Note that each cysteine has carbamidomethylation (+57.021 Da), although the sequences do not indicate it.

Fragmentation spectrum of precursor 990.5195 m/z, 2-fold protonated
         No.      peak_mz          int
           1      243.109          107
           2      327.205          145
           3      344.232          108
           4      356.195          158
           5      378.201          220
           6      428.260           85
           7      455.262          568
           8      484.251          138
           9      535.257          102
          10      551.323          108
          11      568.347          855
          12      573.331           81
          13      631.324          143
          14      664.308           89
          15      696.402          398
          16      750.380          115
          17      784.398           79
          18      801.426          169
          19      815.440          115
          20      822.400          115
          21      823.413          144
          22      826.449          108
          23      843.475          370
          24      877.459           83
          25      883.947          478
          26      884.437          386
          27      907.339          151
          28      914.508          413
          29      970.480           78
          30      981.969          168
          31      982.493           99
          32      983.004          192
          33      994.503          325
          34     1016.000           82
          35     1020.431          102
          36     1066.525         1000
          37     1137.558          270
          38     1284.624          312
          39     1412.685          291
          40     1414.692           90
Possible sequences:
* VINQIQFAPFSSLEMQK (99%)
Mods: none | Molecular formula: C90H142N22O26S | Calculated mass: 1979.0186 Da | Precursor error: +2.9 ppm | Measured neutral mass: 1979.024 Da
Peak annotations: 1066.525: y(9), 568.347: b(5), 455.262: b(4), 914.508: b(8), 696.402: b(6), 884.437: y(15)^2+, 843.475: b(7), 1284.624: y(11), 1412.685: y(12), 1137.558: y(10), 356.195: INQ internal, 327.205: b(3), 484.251: NQIQ internal, 822.400: y(7), 826.449: b(7)-NH3, 551.323: b(5)-NH3, 243.109: NQ internal, 535.257: y(4)

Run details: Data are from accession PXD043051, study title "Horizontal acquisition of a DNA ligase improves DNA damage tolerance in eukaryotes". The sample comes from Adineta vaga. Conditions of this sample: material: whole animal soluble protein extract. Peptides were produced with trypsin as the protease. Instrument | timsTOF Pro.